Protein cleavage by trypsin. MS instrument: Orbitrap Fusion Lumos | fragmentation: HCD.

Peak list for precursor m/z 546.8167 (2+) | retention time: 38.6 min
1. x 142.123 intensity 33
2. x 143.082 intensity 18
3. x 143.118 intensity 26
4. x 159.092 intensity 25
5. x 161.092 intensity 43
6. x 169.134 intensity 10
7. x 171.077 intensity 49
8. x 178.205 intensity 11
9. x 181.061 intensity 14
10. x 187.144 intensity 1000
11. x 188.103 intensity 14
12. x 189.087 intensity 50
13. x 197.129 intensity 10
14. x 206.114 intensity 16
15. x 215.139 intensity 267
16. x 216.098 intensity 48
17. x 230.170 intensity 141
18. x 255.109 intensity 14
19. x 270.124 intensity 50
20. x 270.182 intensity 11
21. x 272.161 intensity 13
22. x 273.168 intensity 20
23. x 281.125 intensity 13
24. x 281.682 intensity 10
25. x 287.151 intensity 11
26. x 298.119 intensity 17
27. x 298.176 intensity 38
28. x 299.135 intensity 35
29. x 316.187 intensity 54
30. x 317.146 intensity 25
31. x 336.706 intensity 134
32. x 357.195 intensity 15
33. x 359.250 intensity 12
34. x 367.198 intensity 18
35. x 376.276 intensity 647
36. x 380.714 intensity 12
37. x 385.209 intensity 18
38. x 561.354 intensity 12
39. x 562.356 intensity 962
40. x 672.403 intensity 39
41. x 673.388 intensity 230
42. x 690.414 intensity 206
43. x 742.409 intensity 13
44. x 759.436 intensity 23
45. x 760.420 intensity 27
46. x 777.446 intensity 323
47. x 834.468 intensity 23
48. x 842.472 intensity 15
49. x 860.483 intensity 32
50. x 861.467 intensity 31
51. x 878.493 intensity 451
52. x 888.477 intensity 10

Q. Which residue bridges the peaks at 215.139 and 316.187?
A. The match is threonine (T): gap 101.048, residue mass 101.048.

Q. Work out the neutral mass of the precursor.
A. 1091.619 Da, which is the difference m/z − 1.00728 multiplied by 2.

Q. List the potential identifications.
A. TITSQWK(+229.16)
Probability: 99%

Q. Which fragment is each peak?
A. 159.092 = imm(W) | 161.092 = int(TS-CO) | 171.077 = int(TS-H2O) | 187.144 = a2 | 188.103 = int(SQ-CO) | 189.087 = int(TS) | 197.129 = b2-H2O | 215.139 = b2 | 216.098 = int(SQ) | 230.170 = cleaved tag | 298.176 = b3-H2O | 299.135 = int(TSQ-H2O) | 316.187 = b3 | 317.146 = int(TSQ) | 359.250 = y1-NH3 | 376.276 = y1 | 380.714 = y4-NH3^2 | 385.209 = b4-H2O | 562.356 = y2 | 672.403 = y3-H2O | 673.388 = y3-NH3 | 690.414 = y3 | 759.436 = y4-H2O | 760.420 = y4-NH3 | 777.446 = y4 | 860.483 = y5-H2O | 861.467 = y5-NH3 | 878.493 = y5

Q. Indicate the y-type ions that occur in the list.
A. y1, y2, y3, y4 and y5.

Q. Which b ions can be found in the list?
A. b2 and b3.

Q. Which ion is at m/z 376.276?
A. For m/z 376.276, the assignment is y1: the last residue (K), charge 1+.

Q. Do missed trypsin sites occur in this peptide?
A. There are none.